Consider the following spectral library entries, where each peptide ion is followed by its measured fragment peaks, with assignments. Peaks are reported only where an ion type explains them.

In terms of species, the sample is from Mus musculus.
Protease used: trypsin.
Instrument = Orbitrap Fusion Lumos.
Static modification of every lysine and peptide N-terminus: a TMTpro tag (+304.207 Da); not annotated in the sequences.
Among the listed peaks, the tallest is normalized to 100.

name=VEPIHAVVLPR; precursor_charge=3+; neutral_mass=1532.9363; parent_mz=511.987
m/z (Th)  RA        annotation
110.07    100.00    immonium H
175.12    11.44     y1
181.11    6.07      HA-CO internal
209.10    18.71     HA internal
255.15    24.12     y2-NH3
270.18    6.89      AVV internal
272.17    14.76     y2
305.21    8.95      tag ion
308.17    4.32      HAV internal
368.23    4.65      y3-NH3
376.29    5.96      a1
385.26    7.66      y3
404.28    31.98     b1
407.24    4.24      HAVV internal
484.32    28.78     y4
505.33    4.79      a2
533.33    95.02     b2
583.39    53.12     y5
630.38    23.58     b3
654.43    97.80     y6
715.47    30.22     a4
743.46    82.57     b4
791.49    67.38     y7
852.53    5.07      a5
880.52    22.64     b5
904.57    4.61      y8
951.56    13.39     b6
1001.62   20.59     y9
1130.67   7.07      y10
Assignment confidence: high